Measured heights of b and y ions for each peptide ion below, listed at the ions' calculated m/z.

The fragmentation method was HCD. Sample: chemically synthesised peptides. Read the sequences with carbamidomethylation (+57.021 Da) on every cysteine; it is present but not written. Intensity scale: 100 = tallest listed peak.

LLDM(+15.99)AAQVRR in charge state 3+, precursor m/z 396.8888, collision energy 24
175.119 2 y1
227.175 7 b2
315.196 1 y5++
342.202 1 b3
350.714 4 y6++
424.232 14 y7++
481.745 100 y8++
538.287 47 y9++

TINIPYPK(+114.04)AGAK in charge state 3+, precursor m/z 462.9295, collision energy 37
147.113 9 y1
215.139 21 b2
218.150 3 y2
275.171 9 y3
329.182 44 b3
343.203 16 y6++
346.208 26 y4
424.735 3 y7++
442.266 9 b4
473.261 6 y8++
588.346 16 y5
685.399 100 y6
848.462 8 y7
945.515 17 y8

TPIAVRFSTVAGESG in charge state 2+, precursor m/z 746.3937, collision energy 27
163.071 74 y2
199.108 23 b2
292.114 13 y3
312.192 21 b3
349.135 17 y4
383.229 25 b4
420.173 44 y5
436.753 3 b8++
482.297 9 b5
487.277 21 b9++
519.241 8 y6
536.811 34 b10++
572.330 45 b11++
600.840 49 b12++
620.289 4 y7
638.398 16 b6
647.344 4 y13++
665.362 89 b13++
695.870 8 y14++
708.878 27 b14++
785.467 11 b7
872.499 24 b8
973.547 33 b9
1010.490 19 y10
1072.615 100 b10
1109.559 21 y11
1143.652 80 b11
1180.596 33 y12
1200.674 44 b12
1293.680 17 y13
1329.716 37 b13

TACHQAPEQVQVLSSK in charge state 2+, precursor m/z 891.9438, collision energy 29
147.113 10 y1
173.092 4 b2
234.145 20 y2
321.177 40 y3
333.123 6 b3
434.261 34 y4
448.190 1 b8++
470.182 29 b4
512.219 17 b9++
533.329 20 y5
557.809 1 y10++
561.753 17 b10++
598.240 64 b5
625.783 26 b11++
661.388 16 y6
669.277 95 b6
675.317 16 b12++
725.886 31 y13++
731.859 2 b13++
760.456 9 y7
775.375 2 b14++
805.901 22 y14++
841.420 5 y15++
888.515 7 y8
895.373 10 b8
1017.557 4 y9
1023.431 15 b9
1114.610 100 y10
1122.500 20 b10
1185.647 66 y11
1250.558 15 b11
1313.706 23 y12
1349.627 17 b12
1450.765 7 y13
1462.711 10 b13
1549.743 2 b14

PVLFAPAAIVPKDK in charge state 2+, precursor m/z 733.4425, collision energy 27
197.128 39 b2
262.140 2 y2
310.213 35 b3
457.281 21 b4
469.787 6 y9++
487.287 43 y4
505.306 5 y10++
528.318 38 b5
586.356 8 y5
625.371 2 b6
635.382 14 y12++
660.390 2 b13++
684.916 2 y13++
696.408 2 b7
699.440 4 y6
767.445 3 b8
770.477 4 y7
841.514 3 y8
880.529 6 b9
938.567 100 y9
979.598 9 b10
1009.604 35 y10
1156.672 33 y11
1269.757 27 y12

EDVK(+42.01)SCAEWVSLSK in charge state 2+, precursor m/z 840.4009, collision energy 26
147.113 4 y1
234.145 18 y2
245.077 16 b2
344.145 6 b3
347.229 7 y3
434.261 45 y4
514.251 13 b4
533.329 14 y5
601.283 4 b5
668.832 28 y11++
718.366 13 y12++
719.409 17 y6
832.351 2 b7
848.451 15 y7
919.488 19 y8
961.393 4 b8
1079.519 34 y9
1147.472 3 b9
1166.551 100 y10
1246.541 4 b10
1336.657 24 y11
1435.725 2 y12

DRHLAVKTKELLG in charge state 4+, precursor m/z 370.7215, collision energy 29
189.123 15 y2
205.101 20 b3++
261.643 28 b4++
272.135 16 b2
297.161 40 b5++
346.696 9 b6++
350.545 8 b9+++
393.560 20 b10+++
409.194 75 b3
410.743 7 b7++
431.250 100 y4
444.282 6 y8++
461.267 7 b8++
468.949 6 b12+++
522.278 14 b4
525.314 8 b9++
559.345 4 y5
589.836 23 b10++
593.315 22 b5
646.378 11 b11++
692.384 19 b6
820.479 4 b7